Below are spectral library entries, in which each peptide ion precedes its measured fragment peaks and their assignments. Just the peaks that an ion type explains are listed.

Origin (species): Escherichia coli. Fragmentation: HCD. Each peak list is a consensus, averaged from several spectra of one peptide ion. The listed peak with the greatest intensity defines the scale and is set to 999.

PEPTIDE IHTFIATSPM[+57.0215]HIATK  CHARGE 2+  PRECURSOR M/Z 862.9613
129.101 87 y1-H2O
147.112 76 y1
223.156 165 a2
248.160 24 y2
251.150 999 b2
319.198 136 y3
334.187 129 b3-H2O
352.198 377 b3
432.283 32 y4
471.271 18 a4
481.257 123 b4-H2O
499.267 133 b4
569.339 32 y5
584.354 32 a5
594.339 27 b5-H2O
612.350 143 b5
683.386 80 b6
766.416 28 b7-H2O
871.465 26 b8
950.502 19 b9-H2O
Est. probability: 98%

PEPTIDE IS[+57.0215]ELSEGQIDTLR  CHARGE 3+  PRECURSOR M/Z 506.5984
112.088 41 imm R-NH3
158.093 66 y1-NH3
173.130 46 LS-CO internal
175.120 496 y1
186.089 233 GQ internal
187.089 48 GQ internal M+1
187.146 65 TL-CO internal
197.131 190 TL-H2O internal
201.125 114 LS internal
214.160 103 QI-CO internal
215.140 72 TL internal
230.152 61 a2
240.137 169 b2-H2O
242.152 50 QI internal
258.146 242 b2
271.179 72 y2-NH3
288.207 105 y2
369.180 477 b3-H2O
389.253 505 y3
486.271 88 y4-H2O
487.255 60 y4-NH3
500.277 301 b4
504.282 999 y4
569.295 218 b5-H2O
587.307 119 b5
617.366 658 y5
728.407 130 y6-NH3
802.449 78 y7
Est. probability: 99%